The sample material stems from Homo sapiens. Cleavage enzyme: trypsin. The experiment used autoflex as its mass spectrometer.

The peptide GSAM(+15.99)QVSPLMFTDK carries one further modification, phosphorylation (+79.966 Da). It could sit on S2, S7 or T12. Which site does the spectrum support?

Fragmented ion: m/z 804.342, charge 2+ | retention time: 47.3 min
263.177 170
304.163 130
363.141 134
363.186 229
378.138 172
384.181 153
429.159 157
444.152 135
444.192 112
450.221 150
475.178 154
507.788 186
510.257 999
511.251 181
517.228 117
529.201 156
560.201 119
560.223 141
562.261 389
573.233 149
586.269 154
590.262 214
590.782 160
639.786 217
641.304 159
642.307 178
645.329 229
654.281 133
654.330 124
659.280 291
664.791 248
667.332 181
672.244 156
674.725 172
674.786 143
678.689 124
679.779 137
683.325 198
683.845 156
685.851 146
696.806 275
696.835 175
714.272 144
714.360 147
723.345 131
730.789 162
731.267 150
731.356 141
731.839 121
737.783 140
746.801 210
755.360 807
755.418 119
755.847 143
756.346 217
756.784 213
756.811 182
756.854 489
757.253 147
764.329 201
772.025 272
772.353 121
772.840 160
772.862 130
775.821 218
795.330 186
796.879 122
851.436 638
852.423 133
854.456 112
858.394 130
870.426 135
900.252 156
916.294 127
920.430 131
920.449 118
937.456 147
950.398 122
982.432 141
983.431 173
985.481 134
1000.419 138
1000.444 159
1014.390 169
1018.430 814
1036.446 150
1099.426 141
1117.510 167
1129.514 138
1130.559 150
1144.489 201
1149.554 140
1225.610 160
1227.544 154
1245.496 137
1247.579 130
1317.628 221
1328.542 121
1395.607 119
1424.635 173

Compatible with b6 at 590.262, y11++ at 696.806 and y8 at 1018.430: S7. Not compatible: S2. The signal assigned to y3 at 363.186, y5 at 641.304 and y7 at 851.436 is compatible with S7 and not with T12. The answer is S7, corresponding to GSAM(+15.99)QVS(+79.97)PLMFTDK.

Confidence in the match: 99%
Peak labels:
m/z 363.19: y3
m/z 510.26: y4
m/z 573.23: b6-NH3
m/z 590.26: b6
m/z 641.30: y5
m/z 659.28: b7-H3PO4
m/z 683.33: y12-H3PO4++
m/z 696.81: y11++
m/z 755.36: precursor-H3PO4++
m/z 756.35: b8-H3PO4
m/z 757.25: b7
m/z 772.35: precursor-CH4SO++
m/z 772.86: precursor-CH4SO++ 13C
m/z 775.82: y13++
m/z 795.33: precursor-H2O++
m/z 851.44: y7
m/z 920.45: y8-H3PO4
m/z 1000.42: y8-H2O
m/z 1000.44: b10-H3PO4
m/z 1018.43: y8
m/z 1117.51: y9
m/z 1227.54: y10-H2O
m/z 1245.50: b11
m/z 1328.54: b12-H2O